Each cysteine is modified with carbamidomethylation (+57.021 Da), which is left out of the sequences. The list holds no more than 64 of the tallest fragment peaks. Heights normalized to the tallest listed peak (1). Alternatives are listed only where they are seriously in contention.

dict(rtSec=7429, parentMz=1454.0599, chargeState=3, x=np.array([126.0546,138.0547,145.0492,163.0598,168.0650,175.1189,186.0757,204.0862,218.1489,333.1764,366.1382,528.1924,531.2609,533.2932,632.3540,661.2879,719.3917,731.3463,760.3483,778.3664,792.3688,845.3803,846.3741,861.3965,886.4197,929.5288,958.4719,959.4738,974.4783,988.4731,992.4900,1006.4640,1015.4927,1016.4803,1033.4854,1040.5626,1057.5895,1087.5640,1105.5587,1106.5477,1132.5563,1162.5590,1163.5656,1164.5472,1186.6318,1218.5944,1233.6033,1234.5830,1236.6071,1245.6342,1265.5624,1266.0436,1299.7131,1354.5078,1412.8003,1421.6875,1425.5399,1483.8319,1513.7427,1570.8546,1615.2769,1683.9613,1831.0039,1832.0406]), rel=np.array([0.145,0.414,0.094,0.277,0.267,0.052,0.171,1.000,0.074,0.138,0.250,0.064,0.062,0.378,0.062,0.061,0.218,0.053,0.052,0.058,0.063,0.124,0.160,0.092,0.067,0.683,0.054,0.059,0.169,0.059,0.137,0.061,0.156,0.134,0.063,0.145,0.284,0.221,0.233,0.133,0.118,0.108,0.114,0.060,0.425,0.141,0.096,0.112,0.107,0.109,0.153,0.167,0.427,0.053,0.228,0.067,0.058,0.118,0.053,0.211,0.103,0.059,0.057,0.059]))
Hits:
1. VTIDGYETLIMSDESTESETEQAFLSAILEQPISVSIDAK (90%)
Modifications: none; Theoretical neutral mass: 4359.1091 Da; Precursor mass error: +11.2 ppm; Backbone bonds with an ion: 18 of 39; Observed mass: 4359.158 Da
Ions assigned: {"y2": 218.1489, "y3": 333.1764, "y5": 533.2932, "y6": 632.3540, "y7": 719.3917, "b7-H2O": 760.3483, "b7": 778.3664, "b8-H2O": 861.3965, "y9": 929.5288, "b9-H2O": 974.4783, "b9": 992.4900, "y10-NH3": 1040.5626, "y10": 1057.5895, "b10-H2O": 1087.5640, "b10": 1105.5587, "y11": 1186.6318, "b11-H2O": 1218.5944, "b11": 1236.6071, "y12": 1299.7131, "y13": 1412.8003, "y14": 1483.8319, "y15": 1570.8546, "y16": 1683.9613, "y17": 1831.0039}

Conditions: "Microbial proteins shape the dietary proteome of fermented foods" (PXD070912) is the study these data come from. Recorded for this sample: material: tempeh; extract: SDS lysate, S-Trap tryptic peptides. Digestion protease: trypsin. Measured on Orbitrap Exploris 480 (HCD).